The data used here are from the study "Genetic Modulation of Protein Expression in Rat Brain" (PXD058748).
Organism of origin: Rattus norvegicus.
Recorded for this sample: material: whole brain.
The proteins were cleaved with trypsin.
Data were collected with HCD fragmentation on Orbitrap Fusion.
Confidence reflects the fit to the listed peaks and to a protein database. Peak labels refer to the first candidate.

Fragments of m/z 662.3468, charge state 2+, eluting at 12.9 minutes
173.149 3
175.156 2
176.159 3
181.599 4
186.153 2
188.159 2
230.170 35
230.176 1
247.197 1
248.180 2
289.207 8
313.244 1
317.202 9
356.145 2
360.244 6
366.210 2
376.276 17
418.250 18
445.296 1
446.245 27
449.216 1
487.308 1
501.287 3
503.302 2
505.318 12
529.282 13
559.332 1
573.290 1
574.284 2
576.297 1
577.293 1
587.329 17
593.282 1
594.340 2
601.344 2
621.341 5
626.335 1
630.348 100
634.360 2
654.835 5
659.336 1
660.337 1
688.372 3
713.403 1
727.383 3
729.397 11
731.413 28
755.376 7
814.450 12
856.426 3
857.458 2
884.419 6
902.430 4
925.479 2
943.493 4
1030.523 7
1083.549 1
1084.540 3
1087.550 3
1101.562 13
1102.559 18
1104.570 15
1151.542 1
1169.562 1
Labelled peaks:
376.276 → y1
505.318 → y2
634.360 → y3
731.413 → y4
366.210 → y4²⁺
317.202 → b1
446.245 → b2
593.282 → b3
487.308 → y2-H2O
713.403 → y4-H2O
814.450 → y5-CH4SO
943.493 → y6-CH4SO
529.282 → b3-CH4SO
626.335 → b4-CH4SO
755.376 → b5-CH4SO
884.419 → b6-CH4SO
289.207 → a1
418.250 → a2
630.348 → precursor-CH4SO²⁺
356.145 → PEE internal
230.170 → whole tag
First choice: [TMT6plex]-SEM[Oxidation]PEEK[TMT6plex]
Est. probability: 0.99
Mods: a TMT 6/10/11-plex tag on the N-terminus, oxidation on M3 and a TMT 6/10/11-plex tag on K7
Calculated monoisotopic mass: 1322.6794 Da
Precursor mass error: -0.2 ppm
Bond coverage: 6 of 6
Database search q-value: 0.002
Neutral mass: 1322.679 Da
Residues whose order the peaks leave open: none